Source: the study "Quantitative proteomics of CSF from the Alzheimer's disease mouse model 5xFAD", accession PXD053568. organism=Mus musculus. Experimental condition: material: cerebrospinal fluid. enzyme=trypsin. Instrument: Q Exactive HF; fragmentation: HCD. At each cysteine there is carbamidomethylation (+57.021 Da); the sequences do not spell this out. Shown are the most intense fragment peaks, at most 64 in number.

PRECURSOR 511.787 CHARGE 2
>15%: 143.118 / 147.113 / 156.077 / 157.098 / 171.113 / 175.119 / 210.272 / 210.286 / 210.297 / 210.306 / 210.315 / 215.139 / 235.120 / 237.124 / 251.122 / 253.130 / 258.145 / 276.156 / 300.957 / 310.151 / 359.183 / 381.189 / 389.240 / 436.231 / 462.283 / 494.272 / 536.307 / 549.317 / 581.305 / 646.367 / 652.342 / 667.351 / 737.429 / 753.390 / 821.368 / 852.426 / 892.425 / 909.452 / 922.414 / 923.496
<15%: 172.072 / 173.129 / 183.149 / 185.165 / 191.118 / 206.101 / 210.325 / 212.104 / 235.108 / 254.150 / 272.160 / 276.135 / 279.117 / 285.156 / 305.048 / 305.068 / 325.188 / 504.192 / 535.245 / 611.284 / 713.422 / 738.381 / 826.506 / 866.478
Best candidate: VGLTASLAGPH
Confidence: 0.99
Chemical formula: C45H75N13O14
Calculated mass: 1021.5556 Da
Share of listed intensity explained: 30%
Backbone bonds with an ion: 10 of 10
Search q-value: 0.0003
From protein: Extracellular superoxide dismutase [Cu-Zn] (Sod3, O09164)
Protein positions: 175-185
Organism: Mus musculus
Observed mass: 1021.559 Da
Peptide ends: one end was not made by the enzyme
Stretches of unproven order: none
What each peak is:
y8	753.390
y7	652.342
y6	581.305
y3	310.151
y4	381.189
y2	253.130
y10	923.496
y1	156.077
y2-H2O	235.120
y5	494.272
b2	157.098
int. GLT-H2O	254.150
y9	866.478
int. GLT	272.160
b8	713.422